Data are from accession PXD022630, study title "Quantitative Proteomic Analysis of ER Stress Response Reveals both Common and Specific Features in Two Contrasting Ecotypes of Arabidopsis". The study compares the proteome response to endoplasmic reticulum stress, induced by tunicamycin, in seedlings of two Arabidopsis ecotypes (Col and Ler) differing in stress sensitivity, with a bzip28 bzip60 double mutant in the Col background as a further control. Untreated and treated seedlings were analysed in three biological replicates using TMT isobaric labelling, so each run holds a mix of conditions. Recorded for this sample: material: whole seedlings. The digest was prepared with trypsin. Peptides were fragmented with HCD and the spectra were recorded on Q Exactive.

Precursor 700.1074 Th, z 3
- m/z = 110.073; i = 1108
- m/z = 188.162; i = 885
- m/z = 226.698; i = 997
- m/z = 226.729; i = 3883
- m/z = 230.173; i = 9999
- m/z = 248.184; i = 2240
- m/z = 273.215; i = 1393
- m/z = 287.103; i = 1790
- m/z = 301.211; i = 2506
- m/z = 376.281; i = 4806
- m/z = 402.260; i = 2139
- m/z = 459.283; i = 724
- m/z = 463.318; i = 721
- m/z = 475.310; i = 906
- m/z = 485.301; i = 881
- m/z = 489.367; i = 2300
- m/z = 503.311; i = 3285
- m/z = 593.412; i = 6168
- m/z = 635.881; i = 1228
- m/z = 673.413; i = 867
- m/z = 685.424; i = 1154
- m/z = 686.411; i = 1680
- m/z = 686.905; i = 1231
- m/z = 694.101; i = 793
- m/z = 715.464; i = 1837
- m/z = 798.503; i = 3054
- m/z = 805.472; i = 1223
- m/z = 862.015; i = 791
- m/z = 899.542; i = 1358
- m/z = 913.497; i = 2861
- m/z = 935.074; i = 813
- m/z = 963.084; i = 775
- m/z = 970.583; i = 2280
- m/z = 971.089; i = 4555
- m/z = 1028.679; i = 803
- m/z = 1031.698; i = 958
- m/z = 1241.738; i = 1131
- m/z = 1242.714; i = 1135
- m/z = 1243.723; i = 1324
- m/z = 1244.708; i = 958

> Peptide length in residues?
A total of 13 residues.

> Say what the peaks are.
tag ion 230.173, a1 273.215, b1 301.211, y1 376.281, b2 402.260, a3 475.310, b3-H2O 485.301, y2 489.367, b3 503.311, y6^2 593.412, b8^2 635.881, p-H2O^3 694.101, y10^2 798.503, b11^2 805.472, b12^2 862.015, y12^2 899.542, b7 913.497

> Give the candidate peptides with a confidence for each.
(tmt)-ATTPTPDK(tmt)EPLLK(tmt)
Confidence in the match: secure, 99%
Could also be: none found

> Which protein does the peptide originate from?
Methyl-CpG-binding domain-containing protein 10 (MBD10, Q9XI36), residues 87 to 99; the same sequence is also encoded elsewhere (other genes: 2).